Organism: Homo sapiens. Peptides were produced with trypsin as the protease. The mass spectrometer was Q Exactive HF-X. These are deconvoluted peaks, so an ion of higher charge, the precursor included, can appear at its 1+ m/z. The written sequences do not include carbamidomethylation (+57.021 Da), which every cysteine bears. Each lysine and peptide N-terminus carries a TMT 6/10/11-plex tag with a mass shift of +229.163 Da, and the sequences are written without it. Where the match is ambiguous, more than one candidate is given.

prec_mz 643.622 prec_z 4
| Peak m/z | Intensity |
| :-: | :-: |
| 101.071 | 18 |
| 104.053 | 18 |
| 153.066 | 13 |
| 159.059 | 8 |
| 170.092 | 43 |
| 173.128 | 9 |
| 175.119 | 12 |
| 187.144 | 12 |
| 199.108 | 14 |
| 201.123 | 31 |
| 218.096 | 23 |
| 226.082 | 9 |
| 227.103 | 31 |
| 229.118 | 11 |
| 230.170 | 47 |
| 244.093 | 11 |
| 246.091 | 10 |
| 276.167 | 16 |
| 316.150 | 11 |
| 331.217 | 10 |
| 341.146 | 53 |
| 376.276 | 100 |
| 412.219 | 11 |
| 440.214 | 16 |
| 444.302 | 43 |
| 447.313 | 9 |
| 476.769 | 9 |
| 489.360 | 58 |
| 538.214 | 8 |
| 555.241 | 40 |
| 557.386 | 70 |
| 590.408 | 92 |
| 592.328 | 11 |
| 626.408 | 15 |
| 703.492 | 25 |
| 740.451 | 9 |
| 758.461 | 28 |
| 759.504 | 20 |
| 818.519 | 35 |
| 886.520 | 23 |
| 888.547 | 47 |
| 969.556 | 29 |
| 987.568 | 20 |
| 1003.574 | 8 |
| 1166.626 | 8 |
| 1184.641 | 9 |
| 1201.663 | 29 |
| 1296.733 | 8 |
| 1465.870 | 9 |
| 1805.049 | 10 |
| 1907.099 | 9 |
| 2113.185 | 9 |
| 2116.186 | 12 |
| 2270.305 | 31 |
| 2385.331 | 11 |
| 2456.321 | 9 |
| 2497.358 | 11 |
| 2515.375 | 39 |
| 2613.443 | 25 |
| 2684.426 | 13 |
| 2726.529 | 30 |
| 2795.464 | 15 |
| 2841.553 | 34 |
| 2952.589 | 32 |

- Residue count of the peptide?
  It contains 19 residues.

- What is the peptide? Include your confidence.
  TILSNQTVDIPENVDITLK
Match confidence: 0.99
Lower-ranked matches: -

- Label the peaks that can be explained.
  {"376.276": "y1", "590.408": "y3", "557.386": "b3", "489.360": "y2", "341.146": "int(PEN)", "230.170": "whole tag", "444.302": "b2", "555.241": "int(PENVD)", "818.519": "y5", "227.103": "int(PE)", "201.123": "int(LS)", "969.556": "b7-18", "1201.663": "b9", "758.461": "b5", "703.492": "y4", "886.520": "b6", "987.568": "b7", "101.071": "imm(Q)", "440.214": "int(PENV)", "626.408": "b4-18", "199.108": "int(PE-28)", "244.093": "int(EN)", "229.118": "int(DI)", "316.150": "int(TVD)", "331.217": "b1", "1184.641": "b9-17", "226.082": "int(EN-18)", "740.451": "b5-18", "173.128": "int(LS-28)", "1296.733": "b10-18"}

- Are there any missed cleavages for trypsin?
  No, none.

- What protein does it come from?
  Large ribosomal subunit protein uL6 (RPL9, P32969), residues 3 to 21.